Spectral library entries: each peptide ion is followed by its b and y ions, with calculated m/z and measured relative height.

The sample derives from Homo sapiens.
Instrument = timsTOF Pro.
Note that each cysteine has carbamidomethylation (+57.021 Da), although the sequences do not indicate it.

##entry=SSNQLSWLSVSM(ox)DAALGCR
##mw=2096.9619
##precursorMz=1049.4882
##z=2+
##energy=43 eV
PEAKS
(289.114,100) <b3>
(335.150,79) <y2>
(392.171,58) <y3>
(417.173,85) <b4>
(505.255,12) <y4>
(530.257,78) <b5>
(576.292,44) <y5>
(617.289,29) <b6>
(647.329,84) <y6>
(762.356,57) <y7>
(803.368,44) <b7>
(909.392,52) <y8>
(916.452,49) <b8>
(996.424,12) <y9>
(1003.484,31) <b9>
(1095.492,55) <y10>
(1182.524,81) <y11>
(1189.585,27) <b11>
//

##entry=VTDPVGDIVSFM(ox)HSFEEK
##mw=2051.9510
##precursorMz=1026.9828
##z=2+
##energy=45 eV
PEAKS
(316.150,60) <b3>
(405.198,75) <y3>
(413.203,67) <b4>
(512.271,62) <b5>
(552.266,63) <y4>
(569.293,55) <b6>
(639.298,100) <y5>
(684.320,60) <b7>
(776.357,82) <y6>
(797.404,89) <b8>
(896.472,59) <b9>
(923.393,28) <y7>
(983.504,52) <b10>
(1070.461,43) <y8>
(1130.573,11) <b11>
(1157.493,25) <y9>
(1256.562,13) <y10>
(1369.646,39) <y11>
(1484.673,29) <y12>
(1541.694,39) <y13>
//

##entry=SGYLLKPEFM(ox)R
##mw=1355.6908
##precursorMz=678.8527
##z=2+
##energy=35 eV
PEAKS
(308.124,77) <b3>
(421.208,36) <b4>
(534.292,74) <b5>
(695.318,100) <y5>
(823.413,58) <y6>
(936.497,33) <y7>
(1049.581,42) <y8>
//

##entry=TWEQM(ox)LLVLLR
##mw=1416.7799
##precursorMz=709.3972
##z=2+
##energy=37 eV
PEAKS
(288.134,100) <b2>
(288.203,22) <y2>
(401.287,18) <y3>
(417.177,57) <b3>
(500.355,75) <y4>
(545.235,51) <b4>
(613.440,65) <y5>
(692.271,34) <b5>
(726.524,59) <y6>
(805.355,51) <b6>
(873.559,43) <y7>
(918.439,8) <b7>
(1001.618,49) <y8>
(1130.591,16) <b9>
(1130.660,8) <y9>
//

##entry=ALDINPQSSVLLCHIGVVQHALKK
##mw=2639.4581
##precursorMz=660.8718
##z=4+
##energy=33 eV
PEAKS
(275.208,43) <y2>
(298.698,22) <y5 2+>
(300.155,100) <b3>
(412.261,16) <y7 2+>
(413.239,15) <b4>
(459.329,41) <y4>
(490.306,15) <y9 2+>
(527.282,14) <b5>
(546.848,23) <y10 2+>
(596.388,15) <y5>
(615.378,23) <y11 2+>
(624.335,18) <b6>
(695.393,17) <y12 2+>
(724.446,15) <y6>
(751.935,27) <y13 2+>
(808.477,17) <y14 2+>
(823.515,27) <y7>
(858.011,6) <y15 2+>
(901.527,26) <y16 2+>
(909.483,10) <b17 2+>
(922.583,3) <y8>
(945.043,39) <y17 2+>
(979.605,21) <y9>
(1009.072,10) <y18 2+>
(1057.599,19) <y19 2+>
(1092.689,25) <y10>
(1228.676,6) <y22 2+>
(1229.748,7) <y11>
//

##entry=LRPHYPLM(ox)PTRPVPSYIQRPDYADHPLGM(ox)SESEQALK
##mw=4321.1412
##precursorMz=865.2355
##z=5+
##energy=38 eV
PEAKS
(260.197,71) <y2>
(270.192,53) <b2>
(338.187,74) <y6 2+>
(459.293,33) <y4>
(504.304,65) <b4>
(653.321,100) <y12 2+>
(675.367,55) <y6>
(804.410,57) <y7>
(891.442,53) <y8>
(961.509,65) <b16 2+>
(1095.499,38) <y10>
//

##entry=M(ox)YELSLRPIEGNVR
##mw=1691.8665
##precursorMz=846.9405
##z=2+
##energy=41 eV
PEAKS
(311.106,82) <b2>
(440.149,93) <b3>
(445.252,100) <y4>
(553.233,59) <b4>
(784.431,60) <y7>
(909.450,35) <b7>
(1140.648,69) <y10>
(1248.629,41) <b10>
//

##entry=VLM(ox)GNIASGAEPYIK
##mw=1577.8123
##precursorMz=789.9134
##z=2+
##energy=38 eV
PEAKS
(213.160,41) <b2>
(260.197,40) <y2>
(360.195,48) <b3>
(417.217,30) <b4>
(423.260,24) <y3>
(520.313,100) <y4>
(531.260,46) <b5>
(644.344,27) <b6>
(649.356,38) <y5>
(715.381,32) <b7>
(720.393,52) <y6>
(777.414,17) <y7>
(802.413,6) <b8>
(864.446,40) <y8>
(930.471,26) <b10>
(935.483,30) <y9>
(1048.567,33) <y10>
(1059.514,6) <b11>
(1162.610,39) <y11>
(1219.632,35) <y12>
(1366.667,23) <y13>
//

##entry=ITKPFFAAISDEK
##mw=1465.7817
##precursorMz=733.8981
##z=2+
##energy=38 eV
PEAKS
(215.139,61) <b2>
(276.155,35) <y2>
(343.234,6) <b3>
(391.182,53) <y3>
(478.214,68) <y4>
(591.298,20) <y5>
(662.336,28) <y6>
(733.373,29) <y7>
(734.424,94) <b6>
(880.441,33) <y8>
(1027.510,20) <y9>
(1124.562,100) <y10>
(1191.641,38) <b11>
(1252.657,38) <y11>
(1353.705,22) <y12>
//

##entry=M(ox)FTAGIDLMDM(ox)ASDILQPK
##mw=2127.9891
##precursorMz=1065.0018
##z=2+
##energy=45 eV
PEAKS
(244.166,100) <y2>
(295.111,84) <b2>
(372.224,59) <y3>
(396.159,89) <b3>
(467.196,48) <b4>
(485.308,71) <y4>
(524.217,47) <b5>
(598.392,27) <y5>
(637.301,50) <b6>
(713.419,51) <y6>
(752.328,43) <b7>
(800.451,59) <y7>
(865.412,59) <b8>
(871.488,22) <y8>
(996.453,47) <b9>
(1018.524,19) <y9>
(1133.551,10) <y10>
(1264.591,64) <y11>
(1377.675,34) <y12>
//

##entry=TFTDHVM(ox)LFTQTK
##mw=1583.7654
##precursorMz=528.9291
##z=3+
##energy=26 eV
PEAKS
(248.160,48) <y2>
(249.123,23) <b2>
(350.171,27) <b3>
(376.219,46) <y3>
(465.198,20) <b4>
(477.267,53) <y4>
(560.795,39) <y9 2+>
(602.257,44) <b5>
(618.308,37) <y10 2+>
(624.335,58) <y5>
(668.832,71) <y11 2+>
(669.313,46) <b11 2+>
(701.325,33) <b6>
(737.419,79) <y6>
(742.366,100) <y12 2+>
(848.361,15) <b7>
(884.455,18) <y7>
(961.445,14) <b8>
(983.523,33) <y8>
//

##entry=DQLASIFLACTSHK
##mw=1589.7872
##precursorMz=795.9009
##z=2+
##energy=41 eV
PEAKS
(244.093,100) <b2>
(284.172,34) <y2>
(357.177,91) <b3>
(371.204,22) <y3>
(428.214,95) <b4>
(472.251,52) <y4>
(515.246,65) <b5>
(628.330,37) <b6>
(632.282,85) <y5>
(703.319,79) <y6>
(775.398,17) <b7>
(816.403,96) <y7>
(888.483,13) <b8>
(959.520,5) <b9>
(963.472,67) <y8>
(1076.556,34) <y9>
(1163.588,48) <y10>
(1234.625,25) <y11>
(1347.709,27) <y12>
//